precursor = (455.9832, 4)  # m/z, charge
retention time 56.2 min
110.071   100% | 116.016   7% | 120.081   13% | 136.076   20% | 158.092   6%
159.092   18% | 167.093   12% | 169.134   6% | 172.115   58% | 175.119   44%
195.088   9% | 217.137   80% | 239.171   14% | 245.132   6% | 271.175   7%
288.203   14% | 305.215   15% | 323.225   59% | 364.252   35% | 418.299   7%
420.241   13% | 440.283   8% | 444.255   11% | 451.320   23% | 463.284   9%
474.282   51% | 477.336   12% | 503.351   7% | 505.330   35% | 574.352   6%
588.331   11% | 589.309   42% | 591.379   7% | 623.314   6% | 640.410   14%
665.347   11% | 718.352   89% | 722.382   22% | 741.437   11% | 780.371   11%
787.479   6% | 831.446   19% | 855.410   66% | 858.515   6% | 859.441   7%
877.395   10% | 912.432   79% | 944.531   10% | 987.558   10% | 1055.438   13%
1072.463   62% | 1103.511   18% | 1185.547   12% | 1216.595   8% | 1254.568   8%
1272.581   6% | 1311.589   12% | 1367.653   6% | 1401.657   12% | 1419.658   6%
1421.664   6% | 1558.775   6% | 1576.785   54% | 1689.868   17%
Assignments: {"175.12": "y1", "288.20": "y2", "474.28": "y3", "589.31": "y4", "718.35": "y5", "855.41": "y6", "912.43": "y7", "1072.46": "y8", "1185.55": "y9", "1272.58": "y10", "158.09": "y1-NH3", "271.18": "y2-NH3", "1055.44": "y8-NH3", "1254.57": "y10-H2O", "1367.65": "y11-H2O", "167.09": "internal-GH-CO", "195.09": "internal-GH", "110.07": "Imm-H", "159.09": "Imm-W", "305.22": "cleaved tag"}
Peptide call: [TMTpro]-MLSLC[Carbamidomethyl]GHEDWIR
Reliability: almost certain
Runners-up: n/a
Bond coverage: 10 of 11
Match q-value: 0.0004
Organism: Rattus norvegicus
Residues whose order the peaks leave open: M1-L2

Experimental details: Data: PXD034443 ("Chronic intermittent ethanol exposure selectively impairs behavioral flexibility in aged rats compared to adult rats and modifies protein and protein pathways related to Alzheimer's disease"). Organism(s): Rattus norvegicus. Sample details: material: hippocampus; time: young adult (8 weeks old at start); tmt mix: ethanol gavage and water gavage rats; fraction: 9. The protease used was trypsin. Instrument: Q Exactive HF.